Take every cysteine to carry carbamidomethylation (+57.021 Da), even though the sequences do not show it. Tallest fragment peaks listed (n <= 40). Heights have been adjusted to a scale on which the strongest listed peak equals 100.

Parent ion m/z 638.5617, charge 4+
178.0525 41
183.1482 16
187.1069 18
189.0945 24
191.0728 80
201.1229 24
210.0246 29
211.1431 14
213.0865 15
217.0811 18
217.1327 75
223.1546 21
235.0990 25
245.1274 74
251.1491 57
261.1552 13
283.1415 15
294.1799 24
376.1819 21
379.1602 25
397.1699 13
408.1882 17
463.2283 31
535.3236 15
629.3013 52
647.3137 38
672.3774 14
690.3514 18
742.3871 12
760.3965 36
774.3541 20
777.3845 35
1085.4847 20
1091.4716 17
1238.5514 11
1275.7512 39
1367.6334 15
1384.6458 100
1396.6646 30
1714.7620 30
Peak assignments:
223.1546: a2
251.1491: b2
294.1799: y2
397.1699: int. PDPS
408.1882: int. PFY
463.2283: b4
535.3236: y5
629.3013: b6-H2O
647.3137: b6
672.3774: y6
742.3871: b7-H2O
760.3965: b7
774.3541: y13 2+
1384.6458: y12
Potential peptides: {"HLPDPSIPFYPEDNQEHAGIFK": 0.90}
PTMs: none | Molecular formula: C118H167N29O35 | Error: -0.1 ppm | Explained intensity: 38% | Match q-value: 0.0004 | Protein match: Beta/gamma crystallin domain-containing protein 3 (Crybg3, Q80W49) | Location: 207-228 | Observed mass: 2550.218 Da | Residues whose order the peaks leave open: H1-L2, P3-D4, P5-S6, P8-F9, P11-E16, A18-I20, F21-K22

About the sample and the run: The sample is from Mus musculus. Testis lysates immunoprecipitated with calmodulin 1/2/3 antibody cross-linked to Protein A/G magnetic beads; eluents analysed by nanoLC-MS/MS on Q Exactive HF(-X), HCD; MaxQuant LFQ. The sample: strain: C57BL/6J; material: testis; time: 8 weeks of age; extract: calmodulin immunoprecipitation eluate. Cleavage enzyme: trypsin. For these measurements the instrument was Q Exactive HF. The software merged each recognised isotope cluster into one peak at charge 1.